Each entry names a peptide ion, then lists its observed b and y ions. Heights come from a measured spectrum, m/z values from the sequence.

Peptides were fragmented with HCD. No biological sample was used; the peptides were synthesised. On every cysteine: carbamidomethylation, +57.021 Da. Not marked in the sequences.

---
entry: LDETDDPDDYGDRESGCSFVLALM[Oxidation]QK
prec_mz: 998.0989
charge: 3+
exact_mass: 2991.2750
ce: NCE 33
Mz: [147.113,229.118,275.171,358.161,422.207,535.291,574.235,606.328,719.412,818.480,965.549]
i: [45,100,17,29,41,33,13,36,28,12,10]
label: ["y1","b2","y2","b3","y3","y4","b5","y5","y6","y7","y8"]

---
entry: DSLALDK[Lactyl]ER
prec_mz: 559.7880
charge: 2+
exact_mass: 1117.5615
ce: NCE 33
Mz: [175.119,203.066,304.162,316.150,366.698,387.187,500.271,504.278,619.305,732.389,803.426,916.510]
i: [17,15,5,25,3,11,1,24,51,83,100,11]
label: ["y1","b2","y2","b3","y5++","b4","b5","y3","y4","y5","y6","y7"]

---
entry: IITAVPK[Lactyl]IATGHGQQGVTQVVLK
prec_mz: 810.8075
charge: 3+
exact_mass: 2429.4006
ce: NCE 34
Mz: [147.113,227.175,260.197,328.223,359.265,399.260,458.334,498.329,647.367,675.878,687.440,726.402,761.920,818.462,843.530,918.521,967.047,971.588,1016.581,1052.100,1099.647,1102.624,1156.668,1293.727,1350.749,1451.797,1522.834,1635.918,1933.087]
i: [18,36,16,21,17,25,7,4,12,3,11,5,6,11,10,5,100,4,8,4,4,14,19,37,12,14,19,5,4]
label: ["y1","b2","y2","b3","y3","b4","y4","b5","y12++","y13++","y6","y14++","y15++","y16++","y8","y17++","y18++","y9","y19++","y20++","y10","y21++","y11","y12","y13","y14","y15","y16","y18"]

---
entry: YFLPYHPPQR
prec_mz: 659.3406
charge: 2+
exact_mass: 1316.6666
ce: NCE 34
Mz: [175.119,311.139,317.675,400.230,447.733,497.283,634.342,797.405,894.458,1007.542]
i: [100,60,17,14,14,76,27,17,58,7]
label: ["y1","b2","y5++","y3","y7++","y4","y5","y6","y7","y8"]